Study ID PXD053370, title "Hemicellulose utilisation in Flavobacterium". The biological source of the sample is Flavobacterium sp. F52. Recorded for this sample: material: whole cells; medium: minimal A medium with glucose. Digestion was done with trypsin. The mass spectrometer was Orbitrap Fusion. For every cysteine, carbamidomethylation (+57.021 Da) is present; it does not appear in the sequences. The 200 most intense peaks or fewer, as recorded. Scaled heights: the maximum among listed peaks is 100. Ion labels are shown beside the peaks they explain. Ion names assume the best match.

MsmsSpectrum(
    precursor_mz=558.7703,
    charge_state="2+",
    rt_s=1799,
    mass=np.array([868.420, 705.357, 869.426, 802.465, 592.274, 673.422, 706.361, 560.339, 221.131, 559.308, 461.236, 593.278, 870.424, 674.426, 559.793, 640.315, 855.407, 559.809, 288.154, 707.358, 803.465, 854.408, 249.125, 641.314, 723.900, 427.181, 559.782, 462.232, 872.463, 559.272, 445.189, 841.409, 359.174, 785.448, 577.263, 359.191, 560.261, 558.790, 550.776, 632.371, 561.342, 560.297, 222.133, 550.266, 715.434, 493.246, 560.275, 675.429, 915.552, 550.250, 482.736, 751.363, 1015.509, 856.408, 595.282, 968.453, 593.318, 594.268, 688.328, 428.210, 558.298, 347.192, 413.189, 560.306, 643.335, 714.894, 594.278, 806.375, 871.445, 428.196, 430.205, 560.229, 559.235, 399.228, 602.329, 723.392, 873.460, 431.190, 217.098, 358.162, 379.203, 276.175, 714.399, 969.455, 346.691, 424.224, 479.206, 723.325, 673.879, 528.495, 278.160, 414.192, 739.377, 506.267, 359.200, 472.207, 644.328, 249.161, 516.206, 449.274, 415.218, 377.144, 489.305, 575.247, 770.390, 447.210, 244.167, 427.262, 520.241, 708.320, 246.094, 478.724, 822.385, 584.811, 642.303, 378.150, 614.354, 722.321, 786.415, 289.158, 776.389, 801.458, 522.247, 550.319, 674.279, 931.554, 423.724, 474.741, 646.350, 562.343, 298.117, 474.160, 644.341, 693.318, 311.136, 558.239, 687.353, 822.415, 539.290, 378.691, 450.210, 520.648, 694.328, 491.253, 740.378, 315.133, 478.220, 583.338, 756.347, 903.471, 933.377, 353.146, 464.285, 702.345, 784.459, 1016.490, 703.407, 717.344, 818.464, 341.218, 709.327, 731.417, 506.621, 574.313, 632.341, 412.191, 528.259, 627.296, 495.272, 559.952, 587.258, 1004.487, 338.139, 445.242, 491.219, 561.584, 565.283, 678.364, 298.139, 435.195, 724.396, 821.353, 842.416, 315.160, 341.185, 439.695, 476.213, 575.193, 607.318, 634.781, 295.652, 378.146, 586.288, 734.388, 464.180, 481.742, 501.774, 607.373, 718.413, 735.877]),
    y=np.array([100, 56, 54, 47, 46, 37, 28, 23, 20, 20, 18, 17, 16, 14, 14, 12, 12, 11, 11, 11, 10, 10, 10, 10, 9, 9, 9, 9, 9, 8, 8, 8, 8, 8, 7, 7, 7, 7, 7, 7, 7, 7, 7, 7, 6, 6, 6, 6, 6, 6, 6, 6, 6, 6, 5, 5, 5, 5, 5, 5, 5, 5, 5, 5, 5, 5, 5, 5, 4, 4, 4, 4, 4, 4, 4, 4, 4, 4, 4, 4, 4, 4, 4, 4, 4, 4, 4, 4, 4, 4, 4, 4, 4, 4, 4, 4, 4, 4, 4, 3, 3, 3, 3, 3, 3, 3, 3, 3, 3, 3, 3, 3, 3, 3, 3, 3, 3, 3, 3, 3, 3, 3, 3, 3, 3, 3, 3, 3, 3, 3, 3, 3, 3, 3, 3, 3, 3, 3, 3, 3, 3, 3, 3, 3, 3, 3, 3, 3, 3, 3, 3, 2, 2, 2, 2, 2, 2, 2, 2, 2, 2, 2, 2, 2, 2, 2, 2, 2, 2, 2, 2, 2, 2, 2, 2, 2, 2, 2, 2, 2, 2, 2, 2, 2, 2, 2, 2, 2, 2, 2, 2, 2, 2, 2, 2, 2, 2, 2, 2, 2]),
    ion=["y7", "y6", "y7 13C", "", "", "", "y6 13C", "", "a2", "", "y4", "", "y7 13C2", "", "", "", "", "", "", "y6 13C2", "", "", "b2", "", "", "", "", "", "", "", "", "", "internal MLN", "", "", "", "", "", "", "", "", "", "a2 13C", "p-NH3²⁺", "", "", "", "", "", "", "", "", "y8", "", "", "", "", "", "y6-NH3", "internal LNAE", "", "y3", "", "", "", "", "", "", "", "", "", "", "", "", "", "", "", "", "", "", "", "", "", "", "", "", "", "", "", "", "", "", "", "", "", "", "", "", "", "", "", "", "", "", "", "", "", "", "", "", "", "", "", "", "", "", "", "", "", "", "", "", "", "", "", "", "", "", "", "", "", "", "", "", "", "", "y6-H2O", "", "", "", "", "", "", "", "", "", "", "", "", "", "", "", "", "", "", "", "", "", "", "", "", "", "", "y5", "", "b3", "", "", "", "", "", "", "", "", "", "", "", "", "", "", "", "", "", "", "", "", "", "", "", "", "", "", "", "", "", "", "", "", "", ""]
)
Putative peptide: TFYMLNAEK (likely, 70%); TFYLMNAEK (long shot, 25%)
Precursor neutral mass: 1115.526 Da